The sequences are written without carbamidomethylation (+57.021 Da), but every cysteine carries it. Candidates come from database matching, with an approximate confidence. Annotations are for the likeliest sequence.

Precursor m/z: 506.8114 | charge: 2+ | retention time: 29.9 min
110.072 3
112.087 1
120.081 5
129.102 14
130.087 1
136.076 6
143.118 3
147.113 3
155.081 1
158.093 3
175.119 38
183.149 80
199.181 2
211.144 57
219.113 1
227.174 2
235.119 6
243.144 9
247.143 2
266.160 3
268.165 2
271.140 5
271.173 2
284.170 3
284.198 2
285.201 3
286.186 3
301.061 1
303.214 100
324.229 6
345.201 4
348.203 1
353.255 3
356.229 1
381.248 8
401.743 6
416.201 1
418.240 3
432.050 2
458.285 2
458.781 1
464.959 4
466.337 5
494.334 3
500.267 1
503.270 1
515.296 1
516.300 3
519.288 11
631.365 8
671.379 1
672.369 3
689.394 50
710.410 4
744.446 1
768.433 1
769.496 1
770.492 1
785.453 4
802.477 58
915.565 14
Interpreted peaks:
* 175.119 = y1
* 303.214 = y2
* 418.240 = y3
* 519.288 = y4
* 689.394 = y6
* 345.201 = y6^2
* 802.477 = y7
* 401.743 = y7^2
* 915.565 = y8
* 458.285 = y8^2
* 211.144 = b2
* 324.229 = b3
* 381.248 = b4
* 494.334 = b5
* 710.410 = b7
* 158.093 = y1-NH3
* 285.201 = y2-H2O
* 286.186 = y2-NH3
* 671.379 = y6-H2O
* 672.369 = y6-NH3
* 785.453 = y7-NH3
* 183.149 = a2
* 353.255 = a4
* 466.337 = a5
* 199.181 = int(LL-CO)
* 227.174 = int(LL)
* 284.198 = int(LLG)
* 112.087 = imm(R-NH3)
Matches:
#1 PLLGITDKR (99%)
Mods: none | Molecular formula: C45H81N13O13 | Calculated mass: 1011.6077 Da | Intensity explained: 83% | Bond coverage: 8 of 8 | From protein: Aprataxin and PNK-like factor (APLF, Q8IW19) | Residues the ladder does not order: none

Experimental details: The sample was taken from Homo sapiens. Note that fragmentation was by HCD.